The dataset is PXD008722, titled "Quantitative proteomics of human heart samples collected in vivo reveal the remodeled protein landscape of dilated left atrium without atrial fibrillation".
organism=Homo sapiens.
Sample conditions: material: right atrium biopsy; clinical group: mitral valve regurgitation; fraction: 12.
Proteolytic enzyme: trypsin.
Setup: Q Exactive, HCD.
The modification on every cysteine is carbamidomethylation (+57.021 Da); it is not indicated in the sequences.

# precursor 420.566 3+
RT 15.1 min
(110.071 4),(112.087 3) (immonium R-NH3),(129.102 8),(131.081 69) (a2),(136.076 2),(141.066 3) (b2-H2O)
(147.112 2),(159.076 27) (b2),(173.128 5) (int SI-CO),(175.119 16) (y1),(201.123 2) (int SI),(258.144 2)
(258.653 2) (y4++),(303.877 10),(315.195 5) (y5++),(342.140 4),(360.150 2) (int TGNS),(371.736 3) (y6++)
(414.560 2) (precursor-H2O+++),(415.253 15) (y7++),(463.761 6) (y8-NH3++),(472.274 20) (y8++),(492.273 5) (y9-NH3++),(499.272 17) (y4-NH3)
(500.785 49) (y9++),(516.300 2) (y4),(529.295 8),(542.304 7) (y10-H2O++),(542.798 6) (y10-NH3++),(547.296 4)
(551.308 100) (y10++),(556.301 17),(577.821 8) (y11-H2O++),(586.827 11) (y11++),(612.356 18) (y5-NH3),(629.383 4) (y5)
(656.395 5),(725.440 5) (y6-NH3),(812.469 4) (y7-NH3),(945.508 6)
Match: SATGNSILGQRR (confident)
Cleavages seen: 9 of 11
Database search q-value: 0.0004
From protein: GTPase IMAP family member 1 (GIMAP1, Q8WWP7)
Residues: 41-52
Species: Homo sapiens
Neutral mass: 1258.676 Da
Stretches of unproven order: G9-R11